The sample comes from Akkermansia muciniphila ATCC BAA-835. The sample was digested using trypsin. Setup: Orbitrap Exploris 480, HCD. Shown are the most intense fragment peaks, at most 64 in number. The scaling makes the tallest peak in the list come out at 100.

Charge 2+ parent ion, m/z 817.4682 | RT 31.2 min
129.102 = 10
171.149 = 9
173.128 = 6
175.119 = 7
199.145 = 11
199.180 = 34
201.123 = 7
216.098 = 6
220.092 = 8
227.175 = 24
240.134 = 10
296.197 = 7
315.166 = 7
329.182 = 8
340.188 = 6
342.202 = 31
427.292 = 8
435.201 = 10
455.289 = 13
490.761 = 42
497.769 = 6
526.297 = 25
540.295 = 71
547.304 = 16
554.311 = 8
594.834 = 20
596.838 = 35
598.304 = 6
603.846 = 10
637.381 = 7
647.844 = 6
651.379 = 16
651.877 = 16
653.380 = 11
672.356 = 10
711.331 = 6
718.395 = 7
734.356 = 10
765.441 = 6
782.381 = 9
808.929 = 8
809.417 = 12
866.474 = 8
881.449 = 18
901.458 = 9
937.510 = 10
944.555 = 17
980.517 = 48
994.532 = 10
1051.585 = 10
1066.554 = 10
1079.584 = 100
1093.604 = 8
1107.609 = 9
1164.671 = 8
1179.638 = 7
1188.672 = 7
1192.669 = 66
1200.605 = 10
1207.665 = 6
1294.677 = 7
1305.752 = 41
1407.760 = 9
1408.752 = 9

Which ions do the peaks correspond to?
y2 +NS at 220.092, y6 at 672.356, y7 +H at 809.417, y8 +K at 937.510, y9 +E at 1066.554, y10 +I at 1179.638, y12 +DL at 1407.760, b2 +LL at 227.175, b3 +D at 342.202, b4 +L at 455.289, b10 at 1188.672, b10++ at 594.834, b11++ +L at 651.379, y3-H2O at 315.166, b8-H2O at 944.555, a2 at 199.180, a4 at 427.292, PEL internal at 340.188, b11++ isotope at 651.877, y12 isotope at 1408.752

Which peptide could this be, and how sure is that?
LLDLIEKHPELINS, 0.90